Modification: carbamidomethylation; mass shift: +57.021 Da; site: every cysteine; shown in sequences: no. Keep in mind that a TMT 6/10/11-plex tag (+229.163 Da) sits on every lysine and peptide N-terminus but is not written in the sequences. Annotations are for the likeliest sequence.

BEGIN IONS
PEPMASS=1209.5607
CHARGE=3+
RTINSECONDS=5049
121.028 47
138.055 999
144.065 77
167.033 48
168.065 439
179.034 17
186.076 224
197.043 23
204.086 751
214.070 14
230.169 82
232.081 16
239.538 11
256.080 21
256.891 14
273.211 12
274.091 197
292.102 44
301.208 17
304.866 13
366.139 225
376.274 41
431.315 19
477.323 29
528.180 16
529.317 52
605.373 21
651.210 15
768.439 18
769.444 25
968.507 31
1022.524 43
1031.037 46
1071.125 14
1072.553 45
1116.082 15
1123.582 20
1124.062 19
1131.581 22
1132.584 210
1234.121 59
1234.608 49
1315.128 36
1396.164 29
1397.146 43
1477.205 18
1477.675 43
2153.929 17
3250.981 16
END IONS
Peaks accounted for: 376.274 (y1) | 477.323 (y2) | 605.373 (y3) | 768.439 (y4) | 968.507 (y6) | 1131.581 (y7) | 301.208 (b1) | 529.317 (b3) | 273.211 (a1) | 138.055 (oxonium HexNAc fragment) | 144.065 (oxonium HexNAc fragment) | 168.065 (oxonium HexNAc-2H2O) | 186.076 (oxonium HexNAc-H2O) | 204.086 (oxonium HexNAc) | 366.139 (oxonium HexHexNAc) | 1031.037 (Y0++) | 1132.584 (Y1++) | 1234.121 (Y2++) | 1396.164 (Y4++) | 1477.205 (Y5++) | 230.169 (whole tag)
Interpretation: ALDNSSLYAEYQTK, glycosylated (about 1566 Da of glycan, composition uncertain)
Reliability: probable

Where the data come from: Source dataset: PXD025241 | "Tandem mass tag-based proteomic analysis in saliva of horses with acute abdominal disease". The analysed material came from Equus caballus. Recorded for this sample: material: saliva; mixed conditions: acute abdominal disease and healthy horses with pooled internal standard. enzyme=trypsin. Measured on Q Exactive Plus.